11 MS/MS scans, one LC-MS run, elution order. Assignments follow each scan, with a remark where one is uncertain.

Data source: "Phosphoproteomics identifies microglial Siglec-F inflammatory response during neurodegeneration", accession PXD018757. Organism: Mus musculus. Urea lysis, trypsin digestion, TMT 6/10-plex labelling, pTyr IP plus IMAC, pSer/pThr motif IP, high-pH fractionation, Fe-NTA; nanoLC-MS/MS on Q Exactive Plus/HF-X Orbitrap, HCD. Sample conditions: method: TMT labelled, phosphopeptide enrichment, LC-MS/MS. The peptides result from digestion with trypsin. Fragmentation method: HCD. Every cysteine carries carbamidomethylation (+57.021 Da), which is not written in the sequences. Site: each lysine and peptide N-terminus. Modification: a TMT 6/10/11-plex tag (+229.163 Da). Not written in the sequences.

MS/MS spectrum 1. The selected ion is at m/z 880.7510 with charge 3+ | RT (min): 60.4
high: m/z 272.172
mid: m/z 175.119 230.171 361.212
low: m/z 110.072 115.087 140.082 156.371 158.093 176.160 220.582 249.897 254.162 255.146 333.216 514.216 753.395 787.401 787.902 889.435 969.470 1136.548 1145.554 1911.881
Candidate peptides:
1) MPTQSDEEKS[Phospho]PSPTAEDPR 85%
Chemical formula: C101[13C]8H177N26[15N]2O43PS; Bond coverage: 5 of 18; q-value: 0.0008; Precursor neutral mass: 2639.231 Da
Peak annotations:
m/z 272.172: y2
m/z 230.171: tag ion
m/z 175.119: y1
m/z 361.212: b1
m/z 333.216: a1
m/z 255.146: y2-NH3
m/z 787.902: b10-H3PO4^2+i
m/z 254.162: y2-H2O
m/z 889.435: b6
m/z 787.401: b10-H3PO4^2
m/z 969.470: y9
m/z 158.093: y1-NH3
m/z 514.216: int. PTAED

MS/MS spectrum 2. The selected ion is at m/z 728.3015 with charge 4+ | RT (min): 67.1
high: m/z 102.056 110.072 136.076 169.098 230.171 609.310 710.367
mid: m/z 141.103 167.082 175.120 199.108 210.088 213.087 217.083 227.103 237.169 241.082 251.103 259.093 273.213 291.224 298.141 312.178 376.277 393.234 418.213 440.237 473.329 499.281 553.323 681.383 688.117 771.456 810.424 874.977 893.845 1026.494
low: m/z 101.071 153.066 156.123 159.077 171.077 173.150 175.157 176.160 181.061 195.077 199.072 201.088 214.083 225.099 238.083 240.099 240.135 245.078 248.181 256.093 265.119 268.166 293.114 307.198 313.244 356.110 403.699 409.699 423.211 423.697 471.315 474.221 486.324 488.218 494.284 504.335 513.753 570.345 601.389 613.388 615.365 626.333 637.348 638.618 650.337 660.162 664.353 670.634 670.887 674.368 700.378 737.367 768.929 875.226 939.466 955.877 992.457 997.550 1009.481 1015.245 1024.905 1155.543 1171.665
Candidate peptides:
1) YTDQS[Phospho]GEEEEDYESEEQLQHR 85%
2) YTDQSGEEEEDY[Phospho]ESEEQLQHR 10%
These differ only in where the modification sits.
Chemical formula: C114[13C]4H174N30[15N]O53P; Bond coverage: 13 of 20; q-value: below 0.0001; Precursor neutral mass: 2909.177 Da
Peak annotations (top candidate):
m/z 110.072: Imm-H
m/z 230.171: tag ion
m/z 102.056: Imm-E
m/z 136.076: Imm-Y
m/z 609.310: b3
m/z 175.120: y1
m/z 1026.494: y8
m/z 440.237: y3
m/z 553.323: y4
m/z 312.178: y2
m/z 393.234: b1
m/z 810.424: y6
m/z 681.383: y5
m/z 939.466: y7
m/z 1155.543: y9
m/z 737.367: b4
m/z 494.284: b2
m/z 423.211: y3-NH3
m/z 513.753: y8^2
m/z 664.353: y5-NH3
m/z 992.457: b7-H3PO4
m/z 101.071: Imm-Q
m/z 1009.481: y8-NH3

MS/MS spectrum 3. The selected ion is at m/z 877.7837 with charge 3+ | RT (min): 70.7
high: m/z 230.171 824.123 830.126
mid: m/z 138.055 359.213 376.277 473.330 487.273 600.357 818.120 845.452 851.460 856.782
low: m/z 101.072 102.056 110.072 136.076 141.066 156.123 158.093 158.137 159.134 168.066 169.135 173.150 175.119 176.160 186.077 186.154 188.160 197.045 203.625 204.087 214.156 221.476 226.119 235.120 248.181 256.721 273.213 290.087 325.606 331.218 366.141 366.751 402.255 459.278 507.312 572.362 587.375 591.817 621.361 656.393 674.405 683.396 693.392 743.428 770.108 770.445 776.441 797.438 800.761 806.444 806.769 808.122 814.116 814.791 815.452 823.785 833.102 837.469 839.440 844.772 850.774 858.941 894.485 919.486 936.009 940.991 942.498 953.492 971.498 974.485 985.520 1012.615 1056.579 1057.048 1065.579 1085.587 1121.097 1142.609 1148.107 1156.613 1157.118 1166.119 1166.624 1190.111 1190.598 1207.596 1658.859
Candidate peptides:
1) EQLM[Oxidation]NSSLGSGTAS[Phospho]LRSNPK 60%
2) EQLM[Oxidation]NSSLGSGT[Phospho]ASLRSNPK 20%
3) EQLM[Oxidation]NSSLGSGTASLRS[Phospho]NPK 10%
These differ only in where the modification sits.
Precursor neutral mass: 2630.329 Da
Peak annotations (top candidate):
m/z 230.171: tag ion
m/z 473.330: y2
m/z 487.273: b2
m/z 359.213: b1
m/z 600.357: b3
m/z 376.277: y1
m/z 331.218: a1
m/z 656.393: y4-H2O
m/z 683.396: b4-CH4SO
m/z 572.362: a3
m/z 459.278: a2
m/z 587.375: y3
m/z 693.392: y12-H3PO4^2
m/z 101.072: Imm-Q
m/z 797.438: b5-CH4SO
m/z 971.498: b7-CH4SO
m/z 1012.615: y7-H3PO4
m/z 102.056: Imm-E
m/z 674.405: y4
m/z 621.361: y10-H3PO4^2

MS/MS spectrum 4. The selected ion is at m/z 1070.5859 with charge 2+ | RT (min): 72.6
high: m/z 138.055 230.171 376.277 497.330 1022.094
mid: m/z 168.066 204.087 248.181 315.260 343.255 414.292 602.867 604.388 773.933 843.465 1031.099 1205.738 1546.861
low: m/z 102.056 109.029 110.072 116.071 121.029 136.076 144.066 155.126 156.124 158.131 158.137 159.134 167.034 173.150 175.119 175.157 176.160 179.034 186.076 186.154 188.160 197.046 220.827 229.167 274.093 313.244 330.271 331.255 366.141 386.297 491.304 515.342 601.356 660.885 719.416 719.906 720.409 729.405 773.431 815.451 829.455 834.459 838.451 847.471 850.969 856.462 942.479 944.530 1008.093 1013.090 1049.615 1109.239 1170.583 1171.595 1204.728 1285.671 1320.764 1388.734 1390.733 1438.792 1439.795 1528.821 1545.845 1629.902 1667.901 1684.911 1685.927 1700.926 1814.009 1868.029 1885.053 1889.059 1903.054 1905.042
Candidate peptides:
1) LAT[Phospho]PEDKQDIDK 99%
Chemical formula: C82[13C]12H158N18[15N]3O32P; Bond coverage: 9 of 11; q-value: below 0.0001; Precursor neutral mass: 2139.157 Da
Peak annotations:
m/z 230.171: tag ion
m/z 497.330: b3-H3PO4
m/z 376.277: y1
m/z 343.255: b1
m/z 414.292: b2
m/z 604.388: y3
m/z 602.867: y6^2
m/z 315.260: a1
m/z 773.431: y9^2
m/z 838.451: b6-H3PO4
m/z 1545.845: y9
m/z 1204.728: y6
m/z 719.416: y4
m/z 491.304: y2
m/z 829.455: y5-H2O
m/z 942.479: int. PEDKQD
m/z 386.297: a2
m/z 1528.821: y9-NH3
m/z 719.906: b9-H3PO4^2
m/z 1438.792: b9-H3PO4
m/z 847.471: y5
m/z 102.056: Imm-E

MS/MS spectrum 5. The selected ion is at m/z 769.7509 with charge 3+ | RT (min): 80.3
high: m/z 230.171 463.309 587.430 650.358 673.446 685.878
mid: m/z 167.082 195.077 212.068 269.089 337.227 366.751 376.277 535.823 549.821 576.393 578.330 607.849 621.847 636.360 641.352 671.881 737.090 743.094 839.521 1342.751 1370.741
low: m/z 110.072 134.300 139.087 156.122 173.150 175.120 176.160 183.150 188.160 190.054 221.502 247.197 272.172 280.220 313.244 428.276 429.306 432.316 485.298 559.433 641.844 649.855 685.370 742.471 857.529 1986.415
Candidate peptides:
1) KPGNNEGSGAPS[Phospho]PLSK 99%
Chemical formula: C88[13C]12H167N23[15N]3O33P; Bond coverage: 12 of 15; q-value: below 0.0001; Precursor neutral mass: 2306.231 Da
Peak annotations:
m/z 230.171: tag ion
m/z 463.309: y2
m/z 587.430: b1
m/z 650.358: b9^2
m/z 673.446: y4
m/z 685.878: b10^2
m/z 376.277: y1
m/z 737.090: parent-H3PO4^3
m/z 576.393: y3
m/z 839.521: y6-H3PO4
m/z 641.352: b9-H2O^2
m/z 549.821: b6^2
m/z 1342.751: a10
m/z 1370.741: b10
m/z 578.330: b7^2
m/z 621.847: b8^2
m/z 337.227: y4^2
m/z 641.844: b9-NH3^2
m/z 485.298: b5^2
m/z 742.471: y5-H3PO4
m/z 428.276: b4^2
m/z 559.433: a1

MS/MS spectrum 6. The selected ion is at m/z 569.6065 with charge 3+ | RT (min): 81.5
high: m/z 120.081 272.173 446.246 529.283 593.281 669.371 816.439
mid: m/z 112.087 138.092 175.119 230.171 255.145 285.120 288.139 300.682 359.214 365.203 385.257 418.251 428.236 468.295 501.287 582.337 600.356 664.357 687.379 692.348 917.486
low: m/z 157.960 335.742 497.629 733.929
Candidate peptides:
1) ESM[Oxidation]VTFSNT[Phospho]LPR 95%
2) ESM[Oxidation]VTFS[Phospho]NTLPR 5%
These differ only in where the modification sits.
Chemical formula: C67[13C]4H117N17[15N]O26PS; Bond coverage: 7 of 11; Precursor neutral mass: 1705.798 Da
Peak annotations (top candidate):
m/z 120.081: Imm-F
m/z 669.371: y6-H3PO4
m/z 593.281: b3
m/z 446.246: b2
m/z 272.173: y2
m/z 816.439: y7-H3PO4
m/z 529.283: b3-CH4SO
m/z 428.236: b2-H2O
m/z 255.145: y2-NH3
m/z 582.337: y5-H3PO4
m/z 359.214: b1
m/z 175.119: y1
m/z 664.357: a4
m/z 385.257: y3
m/z 468.295: y4-H3PO4
m/z 692.348: b4
m/z 917.486: y8-H3PO4
m/z 112.087: Imm-R-NH3
m/z 230.171: tag ion
m/z 418.251: a2

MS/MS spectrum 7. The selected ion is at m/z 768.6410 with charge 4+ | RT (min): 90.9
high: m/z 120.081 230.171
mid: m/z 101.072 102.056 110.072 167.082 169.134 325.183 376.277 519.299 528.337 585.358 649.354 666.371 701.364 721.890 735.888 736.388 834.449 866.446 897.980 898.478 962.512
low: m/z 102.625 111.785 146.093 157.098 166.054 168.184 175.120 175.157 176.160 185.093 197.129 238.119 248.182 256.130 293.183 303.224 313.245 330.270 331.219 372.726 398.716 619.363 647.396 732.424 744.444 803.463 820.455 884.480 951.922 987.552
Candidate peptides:
1) TTSFAESCKPVQQPSAFGS[Phospho]M[Oxidation]K 90%
Chemical formula: C122[13C]12H215N29[15N]3O43PS2; Bond coverage: 7 of 20; Precursor neutral mass: 3070.535 Da
Peak annotations:
m/z 230.171: tag ion
m/z 120.081: Imm-F
m/z 736.388: b9^2+i
m/z 735.888: b9^2
m/z 376.277: y1
m/z 101.072: Imm-Q
m/z 898.478: b12^2+i
m/z 325.183: y4-H3PO4^2
m/z 102.056: Imm-E
m/z 519.299: b3
m/z 897.980: b12^2
m/z 649.354: y4-H3PO4
m/z 866.446: b6
m/z 666.371: b4
m/z 238.119: int. PSA-H2O
m/z 398.716: y5-H3PO4^2
m/z 256.130: int. PSA
m/z 331.219: b1
m/z 303.224: a1

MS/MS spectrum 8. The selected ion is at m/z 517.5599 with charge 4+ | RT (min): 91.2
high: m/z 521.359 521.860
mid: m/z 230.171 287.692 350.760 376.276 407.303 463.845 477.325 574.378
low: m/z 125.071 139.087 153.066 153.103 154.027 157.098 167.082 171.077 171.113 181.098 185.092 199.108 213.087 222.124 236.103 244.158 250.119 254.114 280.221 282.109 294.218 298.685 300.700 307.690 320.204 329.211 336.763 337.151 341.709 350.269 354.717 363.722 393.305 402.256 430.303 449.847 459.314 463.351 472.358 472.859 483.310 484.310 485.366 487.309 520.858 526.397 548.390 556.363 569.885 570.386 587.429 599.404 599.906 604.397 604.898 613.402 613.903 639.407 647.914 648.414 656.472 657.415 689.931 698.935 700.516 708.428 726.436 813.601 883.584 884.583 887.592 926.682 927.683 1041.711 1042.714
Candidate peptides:
1) KLLLDPSST[Phospho]PTK 90%
2) KLLLDPSS[Phospho]TPTK 5%
These differ only in where the modification sits.
Chemical formula: C82[13C]12H163N17[15N]3O28P; Bond coverage: 10 of 11; Precursor neutral mass: 2066.210 Da
Peak annotations (top candidate):
m/z 521.860: b5^2+i
m/z 521.359: b5^2
m/z 477.325: y2
m/z 407.303: b3^2
m/z 376.276: y1
m/z 230.171: tag ion
m/z 574.378: y3
m/z 350.760: b2^2
m/z 463.845: b4^2
m/z 287.692: y3^2
m/z 613.402: b7^2
m/z 185.092: int. PS
m/z 157.098: int. PS-CO
m/z 294.218: b1^2
m/z 1042.714: b5+i
m/z 604.397: b7-H2O^2
m/z 1041.711: b5
m/z 657.415: y4-H3PO4
m/z 329.211: y4-H3PO4^2
m/z 569.885: b6^2
m/z 587.429: b1
m/z 171.113: int. PT-CO
m/z 459.314: y2-H2O
m/z 556.363: y3-H2O
m/z 813.601: b3
m/z 181.098: int. PT-H2O
m/z 700.516: b2
m/z 647.914: b8-H2O^2
m/z 167.082: int. PS-H2O
m/z 199.108: int. PT
m/z 213.087: int. DP
m/z 926.682: b4

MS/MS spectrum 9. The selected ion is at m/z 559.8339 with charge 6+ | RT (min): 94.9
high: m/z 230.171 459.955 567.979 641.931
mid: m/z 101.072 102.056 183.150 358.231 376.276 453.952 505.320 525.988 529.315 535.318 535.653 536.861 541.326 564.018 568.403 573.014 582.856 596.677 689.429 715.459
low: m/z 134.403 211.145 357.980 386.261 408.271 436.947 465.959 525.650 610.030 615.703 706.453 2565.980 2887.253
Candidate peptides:
1) KNYKSS[Phospho]PEIQEPIKPLEK 80%
2) KNYKS[Phospho]SPEIQEPIKPLEK 20%
These differ only in where the modification sits.
Precursor neutral mass: 3352.960 Da
Peak annotations (top candidate):
m/z 230.171: tag ion
m/z 641.931: y7^2
m/z 567.979: b8^3
m/z 715.459: y4
m/z 505.320: y2
m/z 536.861: y5^2
m/z 376.276: y1
m/z 102.056: Imm-E
m/z 358.231: y4^2
m/z 101.072: Imm-Q
m/z 568.403: int. PIK
m/z 689.429: b6-H3PO4^2
m/z 436.947: b5^3
m/z 706.453: y8^2

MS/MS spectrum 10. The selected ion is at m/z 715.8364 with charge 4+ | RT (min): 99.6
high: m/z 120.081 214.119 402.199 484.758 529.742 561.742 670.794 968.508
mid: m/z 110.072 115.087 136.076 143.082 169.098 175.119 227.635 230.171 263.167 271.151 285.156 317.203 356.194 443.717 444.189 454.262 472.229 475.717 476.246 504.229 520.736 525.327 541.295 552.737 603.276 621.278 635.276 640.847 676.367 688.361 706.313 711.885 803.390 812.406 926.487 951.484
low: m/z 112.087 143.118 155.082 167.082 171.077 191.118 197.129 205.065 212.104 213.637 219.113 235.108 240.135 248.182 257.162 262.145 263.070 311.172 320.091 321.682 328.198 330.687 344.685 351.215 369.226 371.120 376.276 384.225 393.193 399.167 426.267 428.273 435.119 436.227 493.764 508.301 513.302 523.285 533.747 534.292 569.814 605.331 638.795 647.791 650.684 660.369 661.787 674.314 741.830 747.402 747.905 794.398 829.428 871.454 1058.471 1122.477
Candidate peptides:
1) SHSFDM[Oxidation]GDFAAAAAAVPGGYS[Phospho]PPRR 99%
Chemical formula: C119[13C]4H184N34[15N]O40PS; Bond coverage: 16 of 24; Precursor neutral mass: 2859.316 Da
Peak annotations:
m/z 561.742: b8^2
m/z 484.758: y9-H3PO4^2
m/z 120.081: Imm-F
m/z 402.199: b5^2
m/z 670.794: b10^2
m/z 214.119: int. AAA
m/z 968.508: y9-H3PO4
m/z 635.276: b9^2
m/z 175.119: y1
m/z 143.082: int. AA
m/z 454.262: b2
m/z 525.327: y4
m/z 285.156: int. AAAA
m/z 541.295: b3
m/z 475.717: b6^2
m/z 263.167: y4^2
m/z 803.390: b5
m/z 706.313: b11^2
m/z 230.171: tag ion
m/z 271.151: b3^2
m/z 136.076: Imm-Y
m/z 110.072: Imm-H
m/z 711.885: y15-H3PO4^2
m/z 317.203: b1
m/z 504.229: b7^2
m/z 227.635: b2^2
m/z 115.087: int. AA-CO
m/z 552.737: b8-H2O^2
m/z 676.367: y14-H3PO4^2
m/z 688.361: b4
m/z 640.847: y13-H3PO4^2
m/z 533.747: y9^2
m/z 351.215: int. PPR
m/z 426.267: a2
m/z 661.787: b10-H2O^2
m/z 605.331: y12-H3PO4^2
m/z 1122.477: b8
m/z 393.193: b5-H2O^2
m/z 508.301: y4-NH3
m/z 436.227: y8-H3PO4^2
m/z 212.104: int. PGG
m/z 534.292: y10-H3PO4^2
m/z 262.145: b3-H2O^2
m/z 569.814: y11-H3PO4^2
m/z 747.905: y16-H3PO4^2+i
m/z 1058.471: b8-CH4SO
m/z 263.070: int. DM[Oxidation]
m/z 320.091: int. DM[Oxidation]G
m/z 513.302: a3
m/z 205.065: int. M[Oxidation]G
m/z 311.172: int. VPGG
m/z 660.369: a4
m/z 435.119: int. DM[Oxidation]GD
m/z 219.113: int. FA
m/z 523.285: b3-H2O
m/z 155.082: int. PG
m/z 344.685: b4^2
m/z 235.108: int. SF
m/z 674.314: y5-H2O
m/z 871.454: y8-H3PO4
m/z 741.830: b12^2
m/z 747.402: y16-H3PO4^2
m/z 197.129: int. VP
m/z 112.087: Imm-R-NH3
m/z 191.118: int. FA-CO
m/z 428.273: y3

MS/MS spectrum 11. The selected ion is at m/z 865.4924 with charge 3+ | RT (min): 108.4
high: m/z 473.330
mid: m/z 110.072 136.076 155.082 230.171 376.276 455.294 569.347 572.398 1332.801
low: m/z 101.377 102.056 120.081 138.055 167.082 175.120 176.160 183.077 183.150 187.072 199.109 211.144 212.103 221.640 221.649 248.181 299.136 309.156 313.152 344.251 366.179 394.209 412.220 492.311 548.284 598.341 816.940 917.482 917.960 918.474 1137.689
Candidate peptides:
1) RS[Phospho]PLATPTGGPLPGPGGSLVPK 70%
2) RSPLAT[Phospho]PTGGPLPGPGGSLVPK 20%
These differ only in where the modification sits.
Precursor neutral mass: 2593.455 Da
Peak annotations (top candidate):
m/z 473.330: y2
m/z 230.171: tag ion
m/z 455.294: b2-H3PO4
m/z 376.276: y1
m/z 572.398: y3
m/z 155.082: int. GP
m/z 569.347: y10^2
m/z 1137.689: y10
m/z 212.103: int. GGP
m/z 199.109: int. TP
m/z 918.474: b6-NH3
m/z 917.482: b6-H2O
m/z 299.136: int. PGGS
m/z 412.220: int. PGGSL
m/z 366.179: int. PGPGG
m/z 313.152: int. PTGG
m/z 309.156: int. PGPG
m/z 492.311: y8^2
m/z 183.150: int. PL-CO
m/z 211.144: int. PL